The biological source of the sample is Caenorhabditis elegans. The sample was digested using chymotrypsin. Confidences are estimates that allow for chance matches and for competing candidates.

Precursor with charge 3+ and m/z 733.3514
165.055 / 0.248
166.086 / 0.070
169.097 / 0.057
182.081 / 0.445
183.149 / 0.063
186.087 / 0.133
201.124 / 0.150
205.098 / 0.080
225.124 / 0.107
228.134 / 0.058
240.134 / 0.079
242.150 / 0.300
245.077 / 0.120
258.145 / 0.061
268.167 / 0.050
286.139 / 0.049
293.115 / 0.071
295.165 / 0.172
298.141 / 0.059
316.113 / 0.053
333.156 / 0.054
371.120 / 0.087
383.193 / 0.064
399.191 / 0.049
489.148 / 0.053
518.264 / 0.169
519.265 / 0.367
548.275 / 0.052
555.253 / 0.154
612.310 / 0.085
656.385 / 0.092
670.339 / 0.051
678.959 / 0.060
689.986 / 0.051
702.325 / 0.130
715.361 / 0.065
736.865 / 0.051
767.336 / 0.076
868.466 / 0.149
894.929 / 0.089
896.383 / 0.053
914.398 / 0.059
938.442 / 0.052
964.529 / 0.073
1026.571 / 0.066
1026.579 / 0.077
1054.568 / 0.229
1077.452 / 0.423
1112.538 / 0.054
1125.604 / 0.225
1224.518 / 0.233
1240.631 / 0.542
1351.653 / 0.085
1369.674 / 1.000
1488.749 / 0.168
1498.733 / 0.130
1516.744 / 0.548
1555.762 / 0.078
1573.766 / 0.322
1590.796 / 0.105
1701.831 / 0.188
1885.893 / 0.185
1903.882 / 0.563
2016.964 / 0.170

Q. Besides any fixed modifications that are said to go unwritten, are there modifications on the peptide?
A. Modifications to report: none.

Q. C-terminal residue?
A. Y, that is, tyrosine.

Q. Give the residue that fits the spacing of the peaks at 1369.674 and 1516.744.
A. The spacing of 147.070 matches phenylalanine (F), whose residue mass is 147.068.

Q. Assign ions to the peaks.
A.
182.081,y(1)
295.165,y(2)
258.145,b(2)
656.385,b(5)
868.466,b(7)
1054.568,b(9)
1125.604,b(10)
1240.631,b(11)
1369.674,b(12)
1516.744,b(13)
1573.766,b(14)
1701.831,b(15)
894.929,b(16)^2
1903.882,b(17)
2016.964,b(18)
240.134,b(2)-18
612.310,b(11)-17^2
1351.653,b(12)-18
1498.733,b(13)-18
1555.762,b(14)-18
1026.571,a(9)
1488.749,a(13)
186.087,GQ internal
205.098,FG internal
245.077,DE internal
286.139,VAD internal
316.113,ADE internal
333.156,FGQ internal
399.191,PDSV internal

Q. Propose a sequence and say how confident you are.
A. KEKRNPDSVADEFGQSDLY (0.99)

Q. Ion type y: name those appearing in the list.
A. y1 and y2.